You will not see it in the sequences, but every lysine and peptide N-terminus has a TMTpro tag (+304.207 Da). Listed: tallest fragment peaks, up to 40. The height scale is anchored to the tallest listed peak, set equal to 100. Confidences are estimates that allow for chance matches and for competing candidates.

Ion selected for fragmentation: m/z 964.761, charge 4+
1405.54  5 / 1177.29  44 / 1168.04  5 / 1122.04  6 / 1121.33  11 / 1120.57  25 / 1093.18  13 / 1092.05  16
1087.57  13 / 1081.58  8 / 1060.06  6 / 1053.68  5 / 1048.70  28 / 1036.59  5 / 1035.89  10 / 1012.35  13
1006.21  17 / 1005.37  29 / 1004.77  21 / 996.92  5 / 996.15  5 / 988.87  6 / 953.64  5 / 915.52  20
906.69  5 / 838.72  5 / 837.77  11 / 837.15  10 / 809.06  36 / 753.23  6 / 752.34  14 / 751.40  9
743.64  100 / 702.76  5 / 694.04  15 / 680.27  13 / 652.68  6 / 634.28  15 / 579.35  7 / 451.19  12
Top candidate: MVVPTQSAQGTVIGSSPQMSGM(+15.99)AALAAAAAATQK (prob. 0.45) or MVVPTQSAQGTVIGSSPQM(+15.99)SGMAALAAAAAATQK (prob. 0.45)
The doubt is over which residue is modified.
Source protein: Host cell factor 1 (HCFC1, P51610) | Location: 525-558 | Organism: Homo sapiens | Measured neutral mass: 3855.015 Da
Assigned peaks, taking the likeliest candidate: 451.19 -> y1, 579.35 -> y2, 634.28 -> b3, 680.27 -> y3, 702.76 -> b11^2, 751.40 -> y4, 752.34 -> b12^2, 809.06 -> b13^2, 996.15 -> y18-H2O^2, 1005.37 -> y18^2, 1048.70 -> y19^2, 1092.05 -> y20^2, 1120.57 -> y21^2, 1168.04 -> y22-H2O^2, 1177.29 -> y22^2, 1405.54 -> y27^2

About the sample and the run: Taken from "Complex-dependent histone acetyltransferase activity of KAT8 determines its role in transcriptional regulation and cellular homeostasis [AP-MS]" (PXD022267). The biological material was derived from Homo sapiens. Proteolysis: trypsin. Peptides were fragmented with CID and the spectra were recorded on Orbitrap Fusion Lumos. Low-resolution MS/MS; allow 0.5 m/z on fragment masses.